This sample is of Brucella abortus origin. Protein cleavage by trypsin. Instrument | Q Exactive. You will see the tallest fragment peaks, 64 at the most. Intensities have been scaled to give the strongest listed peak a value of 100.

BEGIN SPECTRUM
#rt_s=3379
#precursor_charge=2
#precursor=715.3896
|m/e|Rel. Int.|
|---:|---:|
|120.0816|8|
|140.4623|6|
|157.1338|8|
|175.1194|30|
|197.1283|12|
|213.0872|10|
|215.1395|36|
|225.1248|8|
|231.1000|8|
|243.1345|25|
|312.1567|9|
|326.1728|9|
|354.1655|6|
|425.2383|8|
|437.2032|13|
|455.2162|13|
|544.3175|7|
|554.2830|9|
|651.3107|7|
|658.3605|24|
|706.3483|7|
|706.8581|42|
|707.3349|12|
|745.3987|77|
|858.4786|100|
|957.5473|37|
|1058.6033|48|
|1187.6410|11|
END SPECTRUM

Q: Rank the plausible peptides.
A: ELETVLSNLNAAR, 99%

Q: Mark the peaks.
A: 175.12 is y1; 213.09 is int. ET-H2O; 215.14 is a2; 225.12 is b2-H2O; 231.10 is int. ET; 243.13 is b2; 354.17 is b3-H2O; 455.22 is b4-H2O; 544.32 is y5; 554.28 is b5-H2O; 658.36 is y6; 745.40 is y7; 858.48 is y8; 957.55 is y9; 1058.60 is y10; 1187.64 is y11

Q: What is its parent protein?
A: Uncharacterized protein (BruAb1_0246, Q57FD1), residues 9 to 21.

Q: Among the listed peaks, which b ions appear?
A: b2.